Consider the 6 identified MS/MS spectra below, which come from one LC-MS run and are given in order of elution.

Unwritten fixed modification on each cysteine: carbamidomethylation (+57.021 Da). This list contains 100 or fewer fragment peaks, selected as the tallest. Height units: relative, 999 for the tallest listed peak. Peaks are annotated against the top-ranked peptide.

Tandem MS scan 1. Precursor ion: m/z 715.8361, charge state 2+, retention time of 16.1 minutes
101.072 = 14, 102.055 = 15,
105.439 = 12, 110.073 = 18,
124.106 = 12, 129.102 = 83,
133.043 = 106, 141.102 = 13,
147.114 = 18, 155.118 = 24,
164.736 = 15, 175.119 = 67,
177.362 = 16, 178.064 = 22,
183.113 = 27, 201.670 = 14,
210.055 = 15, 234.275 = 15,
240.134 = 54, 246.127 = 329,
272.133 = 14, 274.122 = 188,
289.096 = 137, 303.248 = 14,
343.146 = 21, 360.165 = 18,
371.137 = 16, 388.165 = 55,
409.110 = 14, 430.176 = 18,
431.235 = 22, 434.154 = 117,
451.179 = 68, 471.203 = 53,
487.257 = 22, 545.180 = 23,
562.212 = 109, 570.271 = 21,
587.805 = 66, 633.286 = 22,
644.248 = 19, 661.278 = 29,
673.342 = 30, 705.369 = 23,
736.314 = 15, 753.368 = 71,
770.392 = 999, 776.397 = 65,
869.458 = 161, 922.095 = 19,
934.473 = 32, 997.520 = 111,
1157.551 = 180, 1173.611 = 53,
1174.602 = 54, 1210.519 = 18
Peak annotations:
175.119  y1
431.235  y4
673.342  y6
770.392  y7
869.458  y8
997.520  y9
1157.551  y10
274.122  b2
434.154  b3
562.212  b4
661.278  b5
272.133  y2-NH3
753.368  y7-NH3
545.180  b4-NH3
644.248  b5-NH3
133.043  a1
246.127  a2
633.286  a5
289.096  int(CQ)
388.165  int(CQV)
101.072  imm Q
Proposed sequence: CLCQVPQNAANR, probability 0.99
Calculated mass: 1429.6555 Da
Error: +1.5 ppm

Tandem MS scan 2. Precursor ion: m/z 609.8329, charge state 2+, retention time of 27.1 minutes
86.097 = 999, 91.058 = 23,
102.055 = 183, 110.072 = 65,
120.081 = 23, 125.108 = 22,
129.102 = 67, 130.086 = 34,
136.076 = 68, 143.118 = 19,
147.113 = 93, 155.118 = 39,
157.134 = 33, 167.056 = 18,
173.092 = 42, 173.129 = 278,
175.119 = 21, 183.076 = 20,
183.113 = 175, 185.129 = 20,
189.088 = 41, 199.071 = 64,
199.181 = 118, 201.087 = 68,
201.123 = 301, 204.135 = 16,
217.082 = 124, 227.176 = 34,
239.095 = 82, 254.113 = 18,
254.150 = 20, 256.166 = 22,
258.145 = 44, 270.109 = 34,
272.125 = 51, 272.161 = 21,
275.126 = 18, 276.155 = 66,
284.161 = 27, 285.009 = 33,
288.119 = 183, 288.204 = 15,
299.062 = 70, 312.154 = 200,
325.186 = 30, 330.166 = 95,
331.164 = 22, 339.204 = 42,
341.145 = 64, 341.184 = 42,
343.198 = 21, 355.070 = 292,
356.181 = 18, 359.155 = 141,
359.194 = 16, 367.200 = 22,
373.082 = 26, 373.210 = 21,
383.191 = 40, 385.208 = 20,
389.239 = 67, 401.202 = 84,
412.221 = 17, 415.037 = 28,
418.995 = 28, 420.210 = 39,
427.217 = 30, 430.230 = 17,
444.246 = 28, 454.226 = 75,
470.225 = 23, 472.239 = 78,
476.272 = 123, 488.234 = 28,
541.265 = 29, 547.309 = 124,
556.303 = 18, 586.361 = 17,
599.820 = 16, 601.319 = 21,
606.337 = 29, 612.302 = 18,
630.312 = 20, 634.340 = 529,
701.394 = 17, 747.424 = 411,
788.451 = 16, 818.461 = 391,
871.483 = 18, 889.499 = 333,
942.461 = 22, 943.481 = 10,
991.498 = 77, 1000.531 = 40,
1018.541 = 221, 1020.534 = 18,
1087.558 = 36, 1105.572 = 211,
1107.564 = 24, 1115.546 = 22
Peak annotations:
147.113  y1
276.155  y2
389.239  y3
476.272  y4
547.309  y5
634.340  y6
747.424  y7
818.461  y8
889.499  y9
1018.541  y10
1105.572  y11
201.123  b2
330.166  b3
401.202  b4
472.239  b5
129.102  y1-H2O
130.086  y1-NH3
258.145  y2-H2O
871.483  y9-H2O
1000.531  y10-H2O
1087.558  y11-H2O
183.113  b2-H2O
312.154  b3-H2O
383.191  b4-H2O
454.226  b5-H2O
173.129  a2
373.210  a4
444.246  a5
601.319  p-NH3^2
157.134  int(AI-CO)
173.092  int(EA-CO)
183.076  int(EA-H2O)
185.129  int(AI)
189.088  int(SE-CO)
199.071  int(SE-H2O)
201.087  int(EA)
217.082  int(SE)
254.113  int(EAA-H2O)
254.150  int(AIS-H2O)
256.166  int(AAI)
270.109  int(SEA-H2O)
272.125  int(EAA)
272.161  int(AIS)
288.119  int(SEA)
343.198  int(AAIS)
359.155  int(SEAA)
359.194  int(ISAS)
385.208  int(EAAI)
86.097  imm L/I
102.055  imm E
Proposed sequence: LSEAAISASLEK, probability 0.99
Calculated mass: 1217.6503 Da
Error: +0.7 ppm

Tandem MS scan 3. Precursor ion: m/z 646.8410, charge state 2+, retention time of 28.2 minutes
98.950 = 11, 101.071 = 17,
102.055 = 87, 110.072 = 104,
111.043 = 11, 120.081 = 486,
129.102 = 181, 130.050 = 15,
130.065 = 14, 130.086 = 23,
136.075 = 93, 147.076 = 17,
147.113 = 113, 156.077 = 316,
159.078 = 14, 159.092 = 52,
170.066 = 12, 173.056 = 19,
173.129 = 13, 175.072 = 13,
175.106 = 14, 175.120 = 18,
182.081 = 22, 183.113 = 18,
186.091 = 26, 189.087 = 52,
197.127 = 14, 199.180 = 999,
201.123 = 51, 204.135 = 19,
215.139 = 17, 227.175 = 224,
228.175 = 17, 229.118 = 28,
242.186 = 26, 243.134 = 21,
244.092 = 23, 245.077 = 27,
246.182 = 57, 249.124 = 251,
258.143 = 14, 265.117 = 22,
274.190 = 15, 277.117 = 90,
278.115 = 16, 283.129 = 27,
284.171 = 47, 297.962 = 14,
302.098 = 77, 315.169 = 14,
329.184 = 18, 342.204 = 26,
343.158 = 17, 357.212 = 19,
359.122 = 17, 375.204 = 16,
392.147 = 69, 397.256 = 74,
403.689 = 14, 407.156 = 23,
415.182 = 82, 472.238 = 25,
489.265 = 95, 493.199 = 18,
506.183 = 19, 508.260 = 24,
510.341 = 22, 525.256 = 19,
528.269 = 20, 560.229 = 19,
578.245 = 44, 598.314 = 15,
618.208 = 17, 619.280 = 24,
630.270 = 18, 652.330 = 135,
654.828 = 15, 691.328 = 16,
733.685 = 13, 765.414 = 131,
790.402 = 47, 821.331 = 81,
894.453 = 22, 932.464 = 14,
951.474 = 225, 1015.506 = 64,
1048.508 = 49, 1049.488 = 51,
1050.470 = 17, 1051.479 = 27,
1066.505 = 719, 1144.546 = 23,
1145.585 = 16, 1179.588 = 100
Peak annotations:
147.113  y1
246.182  y2
489.265  y4
652.330  y5
765.414  y6
894.453  y7
951.474  y8
1066.505  y9
1179.588  y10
227.175  b2
342.204  b3
528.269  b5
129.102  y1-H2O
130.086  y1-NH3
357.212  y3-H2O
472.238  y4-NH3
1049.488  y9-NH3
199.180  a2
173.056  int(DG)
201.123  int(ID-CO)
215.139  int(EL-CO)
229.118  int(ID)
243.134  int(EL)
244.092  int(NE)
278.115  int(YN)
302.098  int(DGE)
343.158  int(NEV)
407.156  int(YNE)
415.182  int(IDGE)
102.055  imm E
136.075  imm Y
Proposed sequence: IIDGELYNEVK, probability 0.99
Calculated mass: 1291.6660 Da
Error: +1.1 ppm

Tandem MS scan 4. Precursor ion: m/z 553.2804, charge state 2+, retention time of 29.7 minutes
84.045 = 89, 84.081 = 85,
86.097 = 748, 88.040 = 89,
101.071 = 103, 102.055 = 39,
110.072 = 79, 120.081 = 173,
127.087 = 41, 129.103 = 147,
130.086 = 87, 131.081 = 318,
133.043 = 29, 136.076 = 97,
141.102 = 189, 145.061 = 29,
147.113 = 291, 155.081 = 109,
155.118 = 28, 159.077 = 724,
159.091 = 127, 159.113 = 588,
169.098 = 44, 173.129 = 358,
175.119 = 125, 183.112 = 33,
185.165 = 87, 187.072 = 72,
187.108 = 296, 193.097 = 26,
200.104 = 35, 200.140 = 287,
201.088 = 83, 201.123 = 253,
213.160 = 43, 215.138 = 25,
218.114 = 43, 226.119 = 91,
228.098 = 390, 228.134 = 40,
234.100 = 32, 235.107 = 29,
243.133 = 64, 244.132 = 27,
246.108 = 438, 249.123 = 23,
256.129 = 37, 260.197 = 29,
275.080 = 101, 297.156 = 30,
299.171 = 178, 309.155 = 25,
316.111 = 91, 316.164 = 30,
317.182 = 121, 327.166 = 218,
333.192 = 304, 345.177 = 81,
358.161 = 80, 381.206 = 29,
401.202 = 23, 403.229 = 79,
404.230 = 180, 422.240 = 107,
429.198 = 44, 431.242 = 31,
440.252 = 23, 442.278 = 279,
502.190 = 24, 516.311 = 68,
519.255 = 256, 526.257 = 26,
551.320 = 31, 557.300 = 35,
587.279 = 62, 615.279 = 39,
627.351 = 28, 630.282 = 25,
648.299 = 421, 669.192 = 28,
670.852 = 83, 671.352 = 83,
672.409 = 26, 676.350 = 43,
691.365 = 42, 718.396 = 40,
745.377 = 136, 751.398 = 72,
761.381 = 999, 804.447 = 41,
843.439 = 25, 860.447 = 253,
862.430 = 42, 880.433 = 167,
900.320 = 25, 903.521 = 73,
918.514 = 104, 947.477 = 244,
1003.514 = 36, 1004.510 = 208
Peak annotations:
147.113  y1
333.192  y2
404.230  y3
519.255  y4
648.299  y5
761.381  y6
860.447  y7
947.477  y8
1004.510  y9
159.077  b2
246.108  b3
345.177  b4
129.103  y1-H2O
130.086  y1-NH3
316.164  y2-NH3
630.282  y5-H2O
228.098  b3-H2O
327.166  b4-H2O
440.252  b5-H2O
131.081  a2
218.114  a3
317.182  a4
145.061  int(GS)
159.113  int(SV-CO)
169.098  int(SV-H2O)
185.165  int(VL-CO)
187.072  int(DA)
187.108  int(SV)
213.160  int(VL)
215.138  int(LE-CO)
243.133  int(LE)
316.111  int(EDA)
358.161  int(LED)
429.198  int(LEDA)
502.190  int(EDAW)
84.045  imm E-H2O
84.081  imm K-NH3
86.097  imm L/I
88.040  imm D
102.055  imm E
159.091  imm W
Proposed sequence: TGSVLEDAWK, probability 0.99
Calculated mass: 1104.5451 Da
Error: +1.0 ppm

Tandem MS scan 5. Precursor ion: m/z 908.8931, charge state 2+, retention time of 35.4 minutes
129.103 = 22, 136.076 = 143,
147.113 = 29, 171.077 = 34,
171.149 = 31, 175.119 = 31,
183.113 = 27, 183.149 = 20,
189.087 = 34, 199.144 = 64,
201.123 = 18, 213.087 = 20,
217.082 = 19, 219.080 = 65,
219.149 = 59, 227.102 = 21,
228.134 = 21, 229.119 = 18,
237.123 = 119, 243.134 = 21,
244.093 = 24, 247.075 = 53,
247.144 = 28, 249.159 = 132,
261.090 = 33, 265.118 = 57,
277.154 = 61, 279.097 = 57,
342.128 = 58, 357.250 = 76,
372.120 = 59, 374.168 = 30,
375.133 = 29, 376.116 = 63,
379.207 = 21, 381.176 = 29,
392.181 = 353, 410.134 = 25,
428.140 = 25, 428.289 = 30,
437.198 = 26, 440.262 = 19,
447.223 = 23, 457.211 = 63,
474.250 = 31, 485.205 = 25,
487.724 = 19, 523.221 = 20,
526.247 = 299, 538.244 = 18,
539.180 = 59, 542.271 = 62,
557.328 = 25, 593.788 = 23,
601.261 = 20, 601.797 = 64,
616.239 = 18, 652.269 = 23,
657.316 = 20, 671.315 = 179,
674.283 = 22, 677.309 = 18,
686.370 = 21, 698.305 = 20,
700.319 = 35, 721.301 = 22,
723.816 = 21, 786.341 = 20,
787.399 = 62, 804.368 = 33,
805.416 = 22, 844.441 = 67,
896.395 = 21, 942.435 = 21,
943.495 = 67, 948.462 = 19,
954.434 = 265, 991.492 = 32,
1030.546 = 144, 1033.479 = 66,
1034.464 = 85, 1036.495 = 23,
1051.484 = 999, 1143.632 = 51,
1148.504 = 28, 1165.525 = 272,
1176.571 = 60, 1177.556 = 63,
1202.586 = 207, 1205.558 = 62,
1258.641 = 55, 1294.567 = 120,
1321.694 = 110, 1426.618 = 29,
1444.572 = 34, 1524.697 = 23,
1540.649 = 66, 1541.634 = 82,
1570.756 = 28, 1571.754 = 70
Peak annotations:
175.119  y1
379.207  y3
542.271  y4
671.315  y5
786.341  y6
954.434  y8
1051.484  y9
526.247  y9^2
1165.525  y10
1294.567  y11
1540.649  y13
277.154  b2
392.181  b3
523.221  b4
652.269  b5
1033.479  y9-H2O
1034.464  y9-NH3
1148.504  y10-NH3
374.168  b3-H2O
249.159  a2
219.080  int(DM-CO)
244.093  int(EN)
247.075  int(DM)
261.090  int(ME)
279.097  int(YD)
375.133  int(MEN)
376.116  int(DME)
381.176  int(PPAD)
539.180  int(YDME)
136.076  imm Y
Proposed sequence: LYDMENPPADEYFGR, probability 0.99
Calculated mass: 1815.7774 Da
Error: -3.2 ppm

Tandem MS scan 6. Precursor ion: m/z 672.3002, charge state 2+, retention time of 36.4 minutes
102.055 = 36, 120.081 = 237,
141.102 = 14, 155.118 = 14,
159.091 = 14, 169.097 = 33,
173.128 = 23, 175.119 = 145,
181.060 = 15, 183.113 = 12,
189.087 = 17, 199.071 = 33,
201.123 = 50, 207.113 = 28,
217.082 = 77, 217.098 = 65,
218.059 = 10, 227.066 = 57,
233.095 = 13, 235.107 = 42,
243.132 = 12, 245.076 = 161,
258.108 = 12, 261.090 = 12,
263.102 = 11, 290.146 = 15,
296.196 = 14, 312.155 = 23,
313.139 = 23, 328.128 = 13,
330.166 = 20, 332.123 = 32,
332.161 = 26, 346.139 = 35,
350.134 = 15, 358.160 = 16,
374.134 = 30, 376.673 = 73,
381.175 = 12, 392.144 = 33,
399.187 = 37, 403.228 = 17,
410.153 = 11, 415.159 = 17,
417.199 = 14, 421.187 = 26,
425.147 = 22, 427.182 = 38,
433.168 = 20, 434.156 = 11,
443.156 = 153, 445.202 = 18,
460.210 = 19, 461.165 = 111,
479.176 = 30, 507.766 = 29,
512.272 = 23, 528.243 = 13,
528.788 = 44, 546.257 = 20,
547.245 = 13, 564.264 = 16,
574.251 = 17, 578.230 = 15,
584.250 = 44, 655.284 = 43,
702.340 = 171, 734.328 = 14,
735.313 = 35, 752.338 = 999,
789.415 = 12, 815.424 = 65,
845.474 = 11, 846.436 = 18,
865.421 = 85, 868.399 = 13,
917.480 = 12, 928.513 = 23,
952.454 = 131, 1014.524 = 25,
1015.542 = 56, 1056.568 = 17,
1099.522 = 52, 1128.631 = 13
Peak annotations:
175.119  y1
290.146  y2
421.187  y3
584.250  y4
655.284  y5
752.338  y6
376.673  y6^2
865.421  y7
952.454  y8
1099.522  y9
245.076  b2
392.144  b3
479.176  b4
734.328  y6-H2O
735.313  y6-NH3
227.066  b2-H2O
374.134  b3-H2O
461.165  b4-H2O
574.251  b5-H2O
102.055  a1
217.082  a2
141.102  int(PA-CO)
169.097  int(PA)
173.128  int(SL-CO)
183.113  int(SL-H2O)
201.123  int(SL)
207.113  int(FS-CO)
217.098  int(FS-H2O)
235.107  int(FS)
263.102  int(DF)
332.123  int(DFS-H2O)
332.161  int(PAY)
350.134  int(DFS)
578.230  int(PAYMD)
120.081  imm F
Proposed sequence: EDFSLPAYMDR, probability 0.99
Calculated mass: 1342.5864 Da
Error: -0.4 ppm

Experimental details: The specimen is from Homo sapiens. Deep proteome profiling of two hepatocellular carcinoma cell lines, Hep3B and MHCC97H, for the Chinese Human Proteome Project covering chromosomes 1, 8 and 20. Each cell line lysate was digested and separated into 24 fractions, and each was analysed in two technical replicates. The sample: run type: fraction series; strain: Hep3B; material: cells; health: hepatocellular carcinoma; method: Q Exactive, data-dependent LC-MS/MS; fraction: fraction 1. The spectra were recorded with HCD fragmentation.